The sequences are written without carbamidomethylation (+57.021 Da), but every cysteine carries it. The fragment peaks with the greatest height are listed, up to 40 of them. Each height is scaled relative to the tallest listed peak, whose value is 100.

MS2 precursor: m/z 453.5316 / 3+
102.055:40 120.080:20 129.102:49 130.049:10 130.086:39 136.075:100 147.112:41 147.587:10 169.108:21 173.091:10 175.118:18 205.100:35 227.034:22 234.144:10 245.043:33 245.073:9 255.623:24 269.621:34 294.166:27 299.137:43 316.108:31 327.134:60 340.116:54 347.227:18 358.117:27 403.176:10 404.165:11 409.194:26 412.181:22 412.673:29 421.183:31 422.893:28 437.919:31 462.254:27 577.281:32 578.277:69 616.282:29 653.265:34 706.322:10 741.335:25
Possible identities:
  RHDEDEDDSLK, probability 0.99
Elemental formula: C53H83N17O25
Monoisotopic mass: 1357.5746 Da
Mass error: -1.2 ppm
Explained intensity: 40%
Cleavages seen: 8 of 10
From protein: Protein furry homolog-like (FRYL, O94915)
Species: Homo sapiens
Neutral mass: 1357.573 Da
Residues whose order the peaks leave open: R1-H2, S9-L10
Explained peaks:
m/z 147.112: y1
m/z 347.227: y3
m/z 462.254: y4
m/z 577.281: y5
m/z 706.322: y6
m/z 294.166: b2
m/z 147.587: b2^2
m/z 409.194: b3
m/z 205.100: b3^2
m/z 269.621: b4^2
m/z 653.265: b5
m/z 327.134: b5^2
m/z 129.102: y1-18
m/z 130.086: y1-17
m/z 102.055: imm(E)

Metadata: The sample derives from Homo sapiens. Recorded for this sample: material: colorectal tissue, microdissected cells (FFPE); clinical group: cancer. The proteins had been digested by trypsin. Note that fragmentation was by HCD.